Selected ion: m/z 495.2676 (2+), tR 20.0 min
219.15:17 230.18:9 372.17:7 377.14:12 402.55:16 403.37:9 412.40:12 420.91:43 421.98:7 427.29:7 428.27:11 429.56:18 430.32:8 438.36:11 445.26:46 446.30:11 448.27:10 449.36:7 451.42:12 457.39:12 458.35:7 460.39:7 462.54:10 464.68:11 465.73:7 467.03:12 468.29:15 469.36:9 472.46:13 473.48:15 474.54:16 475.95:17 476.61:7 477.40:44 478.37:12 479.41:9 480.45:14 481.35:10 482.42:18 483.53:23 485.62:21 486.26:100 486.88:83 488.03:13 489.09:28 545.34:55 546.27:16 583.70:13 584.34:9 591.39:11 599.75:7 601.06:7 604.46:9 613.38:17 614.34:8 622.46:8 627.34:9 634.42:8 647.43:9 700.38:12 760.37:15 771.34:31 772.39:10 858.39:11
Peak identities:
219.15  y2
230.18  b2
377.14  y4
427.29  b4-18
428.27  b4-17
445.26  b4
446.30  b4 iso1
448.27  y5
486.26  parent-18^2
545.34  y6
546.27  y6 iso1
613.38  b6
614.34  b6 iso1
700.38  b7
760.37  y8
771.34  b8
772.39  b8 iso1
858.39  b9
Candidate: TKNTPASASL
ID confidence: 0.99
Calculated mass: 988.5189 Da; Bond coverage: 7 of 9; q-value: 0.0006; Cleavage: one end was not made by the enzyme; Order not fixed by the main ion series: T1-K2, N3-T4

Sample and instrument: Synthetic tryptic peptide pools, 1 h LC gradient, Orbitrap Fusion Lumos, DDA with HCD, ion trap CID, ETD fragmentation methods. The sample: run type: standard; material: synthetic tryptic peptide pool. How were the ions fragmented? By CID. Fragment m/z values are accurate only to about 0.5. No biological sample was used; the peptides were synthesised.